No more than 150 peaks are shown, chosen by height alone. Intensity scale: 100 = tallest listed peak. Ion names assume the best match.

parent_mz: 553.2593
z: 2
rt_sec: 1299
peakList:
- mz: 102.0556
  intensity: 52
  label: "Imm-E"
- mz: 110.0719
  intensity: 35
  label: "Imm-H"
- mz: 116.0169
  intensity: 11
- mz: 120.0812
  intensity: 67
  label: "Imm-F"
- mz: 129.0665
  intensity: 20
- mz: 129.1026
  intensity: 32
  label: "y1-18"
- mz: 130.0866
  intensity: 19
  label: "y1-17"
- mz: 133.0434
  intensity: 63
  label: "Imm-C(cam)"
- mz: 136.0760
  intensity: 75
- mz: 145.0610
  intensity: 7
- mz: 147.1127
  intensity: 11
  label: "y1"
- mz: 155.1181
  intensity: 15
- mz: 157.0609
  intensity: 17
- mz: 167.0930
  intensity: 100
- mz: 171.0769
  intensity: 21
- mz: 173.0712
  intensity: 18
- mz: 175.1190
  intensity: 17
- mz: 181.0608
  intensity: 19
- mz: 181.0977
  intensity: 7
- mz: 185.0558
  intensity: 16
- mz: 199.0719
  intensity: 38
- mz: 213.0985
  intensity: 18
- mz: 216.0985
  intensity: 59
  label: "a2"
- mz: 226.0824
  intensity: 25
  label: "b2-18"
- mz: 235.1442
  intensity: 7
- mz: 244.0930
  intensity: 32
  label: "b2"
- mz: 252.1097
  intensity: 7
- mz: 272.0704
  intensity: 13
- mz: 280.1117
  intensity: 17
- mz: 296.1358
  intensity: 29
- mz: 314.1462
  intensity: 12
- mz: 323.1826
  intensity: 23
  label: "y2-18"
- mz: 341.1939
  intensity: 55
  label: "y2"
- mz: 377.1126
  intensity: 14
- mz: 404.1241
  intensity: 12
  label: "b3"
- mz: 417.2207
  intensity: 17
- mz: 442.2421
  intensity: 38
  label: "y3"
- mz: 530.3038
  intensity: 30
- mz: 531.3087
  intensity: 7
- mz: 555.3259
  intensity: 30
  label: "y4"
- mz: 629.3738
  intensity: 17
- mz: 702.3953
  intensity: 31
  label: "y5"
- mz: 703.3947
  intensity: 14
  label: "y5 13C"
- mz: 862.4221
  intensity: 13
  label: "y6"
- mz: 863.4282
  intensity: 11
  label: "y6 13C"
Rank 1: NEC(+57.02)FLTH(+57.02)K (0.90)
Modified residues: carbamidomethylation on C3 and carbamidomethylation on H7
Molecular formula: C47H72N14O15S
Theoretical neutral mass: 1104.5022 Da
Explained intensity: 52%

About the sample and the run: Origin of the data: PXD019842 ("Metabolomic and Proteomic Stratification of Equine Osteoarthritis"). The sample material stems from Equus caballus. Sample details: material: synovial fluid; extract: native (no depletion). Digestion enzyme: trypsin. Run on Q Exactive.